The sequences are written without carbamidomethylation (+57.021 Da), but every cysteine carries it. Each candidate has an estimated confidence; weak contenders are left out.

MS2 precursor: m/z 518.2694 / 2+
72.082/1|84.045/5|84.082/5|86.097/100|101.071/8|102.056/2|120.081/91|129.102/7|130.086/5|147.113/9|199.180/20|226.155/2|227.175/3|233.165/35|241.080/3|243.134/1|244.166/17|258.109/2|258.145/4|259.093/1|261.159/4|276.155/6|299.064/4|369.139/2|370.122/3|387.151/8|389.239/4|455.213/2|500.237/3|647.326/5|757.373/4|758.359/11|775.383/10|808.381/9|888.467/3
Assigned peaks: 147.113 is y1 +K | 276.155 is y2 +E | 389.239 is y3 +I | 647.326 is y5 +EE | 775.383 is y6 +Q | 888.467 is y7 +L | 261.159 is b2 +FL | 129.102 is y1-H2O | 130.086 is y1-NH3 | 258.145 is y2-H2O | 757.373 is y6-H2O | 758.359 is y6-NH3 | 233.165 is a2 | 241.080 is internal EE-H2O | 243.134 is internal EI | 258.109 is internal QE | 259.093 is internal EE | 369.139 is internal QEE-H2O | 387.151 is internal QEE | 500.237 is internal LQEE | 84.045 is immonium E-H2O | 84.082 is immonium K-NH3 | 86.097 is immonium L/I | 101.071 is immonium Q | 102.056 is immonium E | 120.081 is immonium F
Match: FLQEEIEK
Certainty: firm, 99%
Other possibilities: none close
Mods: none | Chemical formula: C47H74N10O16 | Precursor mass error: -4.0 ppm | Explained intensity: 84% | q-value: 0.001 | Measured neutral mass: 1034.524 Da | Order not fixed by the main ion series: none

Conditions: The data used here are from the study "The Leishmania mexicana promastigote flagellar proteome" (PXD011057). Sampled organism(s): Leishmania mexicana MHOM/GT/2001/U1103. Protein cleavage by trypsin. MS/MS acquired on Q Exactive.